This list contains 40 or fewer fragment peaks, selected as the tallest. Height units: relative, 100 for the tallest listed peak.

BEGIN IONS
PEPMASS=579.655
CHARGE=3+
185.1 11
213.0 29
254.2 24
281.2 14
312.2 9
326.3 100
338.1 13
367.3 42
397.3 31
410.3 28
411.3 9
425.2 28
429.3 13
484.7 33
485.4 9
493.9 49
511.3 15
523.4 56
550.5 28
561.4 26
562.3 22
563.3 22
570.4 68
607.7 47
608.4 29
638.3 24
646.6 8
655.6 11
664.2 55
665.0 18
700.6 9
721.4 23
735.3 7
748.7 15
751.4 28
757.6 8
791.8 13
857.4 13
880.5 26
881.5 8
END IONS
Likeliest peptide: GR[+10.0083]NPQTGK[+8.0142]EIDIPASK[+8.0142]
ID confidence: 0.99
Alternative assignments: none
Chemical formula: C54[13C]18H123N15[15N]8O25; Share of listed intensity explained: 55%; Bonds covered: 10 of 15; Protein: DNA-binding protein HU (hup, Q99U17); Taxon: Staphylococcus aureus; Measured neutral mass: 1735.943 Da; Order not fixed by the main ion series: G1-R2, P4-Q5, T6-G7, P13-S15
Marked peaks:
ion	m/z
b3	338.1
b10+++	367.3
y4	410.3
y4 isotope	411.3
b8++	429.3
b9-H2O++	484.7
b9++	493.9
y5	523.4
b10++	550.5
b5	563.3
b11++	607.7
y6	638.3
b12++ or b6	664.2
y13++	700.6
b7	721.4
b14++ or y14-H2O++	748.7
y7	751.4
y14++	757.6
b15++	791.8
b8	857.4
y8	880.5
y8 isotope	881.5

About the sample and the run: The sample under study is from Staphylococcus aureus subsp. aureus str. Newman. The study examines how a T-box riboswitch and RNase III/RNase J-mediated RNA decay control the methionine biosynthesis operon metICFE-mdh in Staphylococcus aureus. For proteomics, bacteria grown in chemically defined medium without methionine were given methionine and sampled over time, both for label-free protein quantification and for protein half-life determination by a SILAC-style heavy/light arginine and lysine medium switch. The sample: strain: Newman; material: cells; medium: chemically defined medium without methionine; treatment: methionine addition after methionine deprivation; dose: 10 mM methionine. Proteolysis was carried out with trypsin. Low-resolution MS/MS; allow 0.5 m/z on fragment masses.